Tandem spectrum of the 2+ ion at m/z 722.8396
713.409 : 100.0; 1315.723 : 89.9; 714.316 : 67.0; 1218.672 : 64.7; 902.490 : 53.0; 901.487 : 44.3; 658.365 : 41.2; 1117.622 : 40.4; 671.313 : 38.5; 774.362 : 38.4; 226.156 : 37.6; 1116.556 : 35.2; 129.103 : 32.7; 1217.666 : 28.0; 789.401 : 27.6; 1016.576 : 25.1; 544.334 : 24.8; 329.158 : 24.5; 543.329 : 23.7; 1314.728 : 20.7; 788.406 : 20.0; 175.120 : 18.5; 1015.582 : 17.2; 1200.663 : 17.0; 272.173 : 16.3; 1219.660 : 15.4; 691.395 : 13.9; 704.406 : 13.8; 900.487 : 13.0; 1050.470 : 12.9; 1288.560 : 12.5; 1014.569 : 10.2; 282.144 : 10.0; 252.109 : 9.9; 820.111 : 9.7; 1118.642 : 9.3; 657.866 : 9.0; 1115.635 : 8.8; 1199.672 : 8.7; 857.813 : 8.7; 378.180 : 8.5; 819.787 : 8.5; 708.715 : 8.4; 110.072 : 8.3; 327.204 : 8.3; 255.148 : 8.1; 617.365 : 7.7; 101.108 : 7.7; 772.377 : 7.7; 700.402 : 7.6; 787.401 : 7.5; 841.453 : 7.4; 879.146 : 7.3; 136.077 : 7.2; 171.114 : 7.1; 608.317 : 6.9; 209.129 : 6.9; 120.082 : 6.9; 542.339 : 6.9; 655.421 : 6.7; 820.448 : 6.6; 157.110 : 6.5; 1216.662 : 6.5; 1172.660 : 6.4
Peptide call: RGDAVGDTMFYGR - medium
Measured neutral mass: 1443.665 Da
Fragment annotation:
- 120.082: imm(F)
- 136.077: imm(Y)
- 157.110: y1-H2O
- 175.120: y1
- 329.158: b3
- 378.180: y3-NH3
- 671.313: b7
- 774.362: y6
- 1050.470: b10
- 1288.560: y12

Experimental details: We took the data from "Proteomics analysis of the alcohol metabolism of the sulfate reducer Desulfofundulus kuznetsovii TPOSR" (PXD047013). Organism of origin: Desulfofundulus sp. TPOSR. The sample: strain: TPOSR (DSM 110707); genome: GCF_011393055.1; material: cells; treatment: lactate (20 mM) as electron donor; time: mid-exponential phase. Digestion: trypsin. Measured on Orbitrap Exploris 480 (HCD).